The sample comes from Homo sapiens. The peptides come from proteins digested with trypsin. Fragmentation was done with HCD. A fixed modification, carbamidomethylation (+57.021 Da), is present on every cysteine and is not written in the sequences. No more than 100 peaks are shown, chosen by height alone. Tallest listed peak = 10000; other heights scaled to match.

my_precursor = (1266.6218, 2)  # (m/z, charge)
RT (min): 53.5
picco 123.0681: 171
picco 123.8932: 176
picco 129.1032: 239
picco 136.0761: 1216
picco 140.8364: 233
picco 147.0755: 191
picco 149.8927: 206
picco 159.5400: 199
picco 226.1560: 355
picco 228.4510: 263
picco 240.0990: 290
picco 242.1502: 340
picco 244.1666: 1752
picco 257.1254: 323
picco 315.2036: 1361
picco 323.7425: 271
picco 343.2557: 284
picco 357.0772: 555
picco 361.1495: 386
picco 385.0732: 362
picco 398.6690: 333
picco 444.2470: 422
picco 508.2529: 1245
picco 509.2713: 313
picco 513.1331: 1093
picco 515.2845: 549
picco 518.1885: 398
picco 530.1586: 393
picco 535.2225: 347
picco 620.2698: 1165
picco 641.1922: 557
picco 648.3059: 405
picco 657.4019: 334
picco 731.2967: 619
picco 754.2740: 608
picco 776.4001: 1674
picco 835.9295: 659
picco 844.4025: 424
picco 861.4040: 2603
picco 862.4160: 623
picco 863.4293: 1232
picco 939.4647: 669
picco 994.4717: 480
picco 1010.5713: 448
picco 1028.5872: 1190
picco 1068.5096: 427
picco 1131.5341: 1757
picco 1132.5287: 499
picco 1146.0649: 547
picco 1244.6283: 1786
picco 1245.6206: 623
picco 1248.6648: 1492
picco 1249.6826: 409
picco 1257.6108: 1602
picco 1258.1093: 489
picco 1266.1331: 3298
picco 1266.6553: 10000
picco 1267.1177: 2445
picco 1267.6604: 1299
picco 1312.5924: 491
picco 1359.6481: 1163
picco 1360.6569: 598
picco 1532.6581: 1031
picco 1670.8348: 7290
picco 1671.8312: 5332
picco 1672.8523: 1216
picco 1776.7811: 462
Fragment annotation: 136.0761 [imm(Y)]; 242.1502 [b2]; 508.2529 [y4]; 648.3059 [b6]; 835.9295 [y14++]; 861.4040 [b8]; 863.4293 [y7]; 994.4717 [y8]; 1131.5341 [y9]; 1132.5287 [y9 iso1]; 1244.6283 [y10]; 1257.6108 [p-NH3++]; 1258.1093 [p-NH3++ iso1]; 1359.6481 [y11]; 1360.6569 [y11 iso1]; 1670.8348 [y14]; 1671.8312 [y14 iso1]
Rank 1: IQGGYENVPTIDIHMNQIGFER with an M+1 precursor - 50%; alternatively IQGGYEN[+0.9840]VPTIDIHMNQIGFER - 40%
From protein: Procollagen-lysine,2-oxoglutarate 5-dioxygenase 1 (PLOD1, Q02809) | Protein positions: 589-610 | Species: Homo sapiens